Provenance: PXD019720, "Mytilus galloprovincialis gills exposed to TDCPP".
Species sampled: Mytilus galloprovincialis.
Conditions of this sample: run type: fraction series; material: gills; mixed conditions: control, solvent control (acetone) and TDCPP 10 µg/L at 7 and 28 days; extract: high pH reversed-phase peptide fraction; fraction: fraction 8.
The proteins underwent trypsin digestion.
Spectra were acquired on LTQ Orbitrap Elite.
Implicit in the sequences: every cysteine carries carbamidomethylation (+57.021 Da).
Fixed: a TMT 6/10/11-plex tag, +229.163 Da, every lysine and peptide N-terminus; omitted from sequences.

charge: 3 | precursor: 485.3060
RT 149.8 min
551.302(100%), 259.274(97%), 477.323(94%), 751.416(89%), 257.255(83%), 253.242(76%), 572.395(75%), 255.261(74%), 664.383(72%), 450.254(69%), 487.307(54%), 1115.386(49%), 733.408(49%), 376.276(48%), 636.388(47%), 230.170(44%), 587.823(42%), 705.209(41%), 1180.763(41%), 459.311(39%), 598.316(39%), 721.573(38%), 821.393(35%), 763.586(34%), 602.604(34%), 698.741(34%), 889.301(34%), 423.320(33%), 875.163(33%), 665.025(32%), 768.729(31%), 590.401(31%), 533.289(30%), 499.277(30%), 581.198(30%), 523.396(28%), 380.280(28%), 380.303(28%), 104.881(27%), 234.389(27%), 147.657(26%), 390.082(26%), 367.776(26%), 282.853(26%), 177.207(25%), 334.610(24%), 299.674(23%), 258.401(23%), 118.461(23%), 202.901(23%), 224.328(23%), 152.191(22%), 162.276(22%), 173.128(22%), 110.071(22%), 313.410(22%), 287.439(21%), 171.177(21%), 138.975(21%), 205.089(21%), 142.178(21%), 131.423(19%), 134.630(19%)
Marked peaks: 551.302 -> b3, 477.323 -> y2, 751.416 -> b5, 572.395 -> y3-H2O, 664.383 -> b4, 450.254 -> b2, 733.408 -> b5-H2O, 376.276 -> y1, 636.388 -> a4, 230.170 -> tag ion, 459.311 -> y2-H2O, 590.401 -> y3, 533.289 -> b3-H2O
Plausible peptides:
#1 GYTLSLLTK: 99%
Bond coverage: 7 of 8; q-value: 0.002; Stretches of unproven order: G1-Y2